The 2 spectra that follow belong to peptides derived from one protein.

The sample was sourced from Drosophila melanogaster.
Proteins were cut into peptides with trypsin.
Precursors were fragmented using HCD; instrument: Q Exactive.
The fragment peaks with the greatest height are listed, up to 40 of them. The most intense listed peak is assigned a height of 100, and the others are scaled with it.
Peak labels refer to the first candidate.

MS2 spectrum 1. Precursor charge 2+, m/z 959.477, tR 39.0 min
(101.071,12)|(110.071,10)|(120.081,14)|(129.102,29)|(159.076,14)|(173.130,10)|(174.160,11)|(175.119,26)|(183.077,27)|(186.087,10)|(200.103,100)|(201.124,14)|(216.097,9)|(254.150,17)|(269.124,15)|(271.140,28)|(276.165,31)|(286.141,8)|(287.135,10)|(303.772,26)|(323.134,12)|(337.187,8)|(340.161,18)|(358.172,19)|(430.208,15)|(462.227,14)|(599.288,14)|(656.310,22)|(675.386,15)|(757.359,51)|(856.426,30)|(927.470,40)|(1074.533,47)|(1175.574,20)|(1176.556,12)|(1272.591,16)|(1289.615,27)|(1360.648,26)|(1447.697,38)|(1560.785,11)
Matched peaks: 175.119 y1 | 276.165 y2 | 462.227 y4 | 599.288 y5 | 656.310 y6 | 757.359 y7 | 856.426 y8 | 927.470 y9 | 1074.533 y10 | 1175.574 y11 | 1289.615 y12 | 1360.648 y13 | 1447.697 y14 | 1560.785 y15 | 200.103 b2 | 271.140 b3 | 358.172 b4 | 1272.591 y12-NH3 | 183.077 b2-NH3 | 340.161 b4-H2O | 159.076 internal-AS | 173.130 internal-SL-CO | 186.087 internal-AN | 201.124 internal-SL | 216.097 internal-NT | 269.124 internal-QAS-H2O | 287.135 internal-QAS | 101.071 imm. Q | 110.071 imm. H | 120.081 imm. F
Proposed sequence: AQASLSANTFAVTGHGETR
Match confidence: 0.99
Alternative assignments: -

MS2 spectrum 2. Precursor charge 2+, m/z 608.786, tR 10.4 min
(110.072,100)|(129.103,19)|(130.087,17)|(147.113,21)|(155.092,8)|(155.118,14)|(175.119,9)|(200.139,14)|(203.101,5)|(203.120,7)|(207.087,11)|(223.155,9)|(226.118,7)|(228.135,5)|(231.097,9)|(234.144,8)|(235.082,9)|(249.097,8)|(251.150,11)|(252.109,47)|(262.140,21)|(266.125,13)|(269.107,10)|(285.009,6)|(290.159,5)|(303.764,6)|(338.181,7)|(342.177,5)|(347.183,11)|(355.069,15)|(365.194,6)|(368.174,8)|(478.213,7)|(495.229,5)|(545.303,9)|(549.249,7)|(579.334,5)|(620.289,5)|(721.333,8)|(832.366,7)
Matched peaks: 147.113 y1 | 262.140 y2 | 478.213 y4 | 549.249 y5 | 620.289 y6 | 721.333 y7 | 368.174 b3 | 129.103 y1-H2O | 130.087 y1-NH3 | 266.125 y5-H2O++ | 832.366 y8-NH3 | 203.120 a2 | 269.107 internal-MH | 110.072 imm. H
Proposed sequence: VMHQTAATDDK
Match confidence: 0.99
Alternative assignments: -

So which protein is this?
Transcription factor BTF3 (uncNacbeta, Q9VPR2).

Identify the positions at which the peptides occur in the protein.
VMHQTAATDDK (27-37), AQASLSANTFAVTGHGETR (74-92).

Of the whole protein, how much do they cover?
A total of 30 of 795 residues (4%).